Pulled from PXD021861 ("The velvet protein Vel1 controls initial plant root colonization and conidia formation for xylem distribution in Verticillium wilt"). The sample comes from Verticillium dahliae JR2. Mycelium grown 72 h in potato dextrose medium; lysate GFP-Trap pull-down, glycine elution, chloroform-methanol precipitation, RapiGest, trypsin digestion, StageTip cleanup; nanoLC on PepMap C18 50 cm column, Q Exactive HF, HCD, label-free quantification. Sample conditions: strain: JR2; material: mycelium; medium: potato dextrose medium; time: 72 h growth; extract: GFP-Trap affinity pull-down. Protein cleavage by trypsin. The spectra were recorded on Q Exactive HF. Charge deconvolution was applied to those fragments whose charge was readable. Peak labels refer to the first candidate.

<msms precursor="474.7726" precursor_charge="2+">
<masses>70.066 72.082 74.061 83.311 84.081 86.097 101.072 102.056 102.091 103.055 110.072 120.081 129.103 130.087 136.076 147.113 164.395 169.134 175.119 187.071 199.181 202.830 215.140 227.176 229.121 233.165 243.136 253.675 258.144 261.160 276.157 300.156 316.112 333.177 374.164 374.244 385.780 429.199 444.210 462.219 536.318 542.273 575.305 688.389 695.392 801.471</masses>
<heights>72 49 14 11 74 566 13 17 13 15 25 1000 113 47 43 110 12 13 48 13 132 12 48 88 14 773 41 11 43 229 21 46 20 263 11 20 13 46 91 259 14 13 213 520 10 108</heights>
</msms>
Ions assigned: y1 +K (147.113), y2 +E (276.157), y3 +G (333.177), y4 +E (462.219), y5 +I (575.305), y6 +L (688.389), y7 +L (801.471), b2 +FL (261.160), b3 +L (374.244), y1-H2O (129.103), y1-NH3 (130.087), y2-H2O (258.144), y4-H2O (444.210), a2 (233.165), int EG (187.071), int LL-CO (199.181), int IE-CO (215.140), int LL (227.176), int IE (243.136), int IEG (300.156), int EGE (316.112), int IEGE (429.199), imm K-NH3 (84.081), imm L/I (86.097), imm E (102.056), imm F (120.081)
Proposed peptides: {"FLLIEGEK": "near certain, 99%"}
Chemical formula: C45H73N9O13 | Calculated monoisotopic mass: 947.5328 Da | Precursor error: -2.2 ppm | Share of listed intensity explained: 92% | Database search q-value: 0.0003 | Order not shown by the fragments: none